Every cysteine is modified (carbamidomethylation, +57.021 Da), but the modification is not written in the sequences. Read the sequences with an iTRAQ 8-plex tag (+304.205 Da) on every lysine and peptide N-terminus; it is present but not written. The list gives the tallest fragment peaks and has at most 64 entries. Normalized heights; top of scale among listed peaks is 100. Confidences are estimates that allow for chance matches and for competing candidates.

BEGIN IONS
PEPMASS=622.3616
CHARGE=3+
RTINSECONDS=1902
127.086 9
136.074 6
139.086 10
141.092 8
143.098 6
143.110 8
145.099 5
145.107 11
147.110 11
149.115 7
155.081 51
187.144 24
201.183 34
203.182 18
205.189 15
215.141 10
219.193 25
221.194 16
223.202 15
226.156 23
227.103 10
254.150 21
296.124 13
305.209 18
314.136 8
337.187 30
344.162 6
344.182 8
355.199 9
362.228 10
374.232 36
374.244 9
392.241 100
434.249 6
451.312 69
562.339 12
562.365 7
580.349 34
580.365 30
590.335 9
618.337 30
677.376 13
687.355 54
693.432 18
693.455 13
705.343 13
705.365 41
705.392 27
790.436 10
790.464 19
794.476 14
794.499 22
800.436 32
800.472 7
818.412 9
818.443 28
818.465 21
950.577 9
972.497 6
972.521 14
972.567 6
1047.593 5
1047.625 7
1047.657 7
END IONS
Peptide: SPESLPGVTLEK
Estimated probability: 0.99
Modifications: only the fixed ones
Error: -7.4 ppm
Share of listed intensity explained: 45%
Bonds covered: 10 of 11
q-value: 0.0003
From protein: Ig-like domain-containing protein (DDO, A0ABI7X7D2)
Residues: 64-75
Species: Felis catus
Precursor neutral mass: 1864.063 Da
Order taken from the database: P2-E3
Fragment annotation:
451.312: y1 +K
580.365: y2 +E
693.455: y3 +L
794.499: y4 +T
950.577: y6 +GV
1047.625: y7 +P
392.241: b1 +S
618.337: b3 +PE
705.365: b4 +S
818.465: b5 +L
972.521: b7 +PG
562.339: y2-H2O
687.355: b4-H2O
800.436: b5-H2O
590.335: a3
677.376: a4
254.150: int. PGV
344.182: int. TLE
355.199: int. SLPG
305.209: whole tag

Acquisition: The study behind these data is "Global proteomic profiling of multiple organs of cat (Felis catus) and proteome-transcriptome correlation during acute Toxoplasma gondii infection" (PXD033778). The origin of the sample is Felis catus. Conditions of this sample: time: 7 days post-infection. The peptides result from digestion with trypsin. The instrument in this experiment was TripleTOF 5600.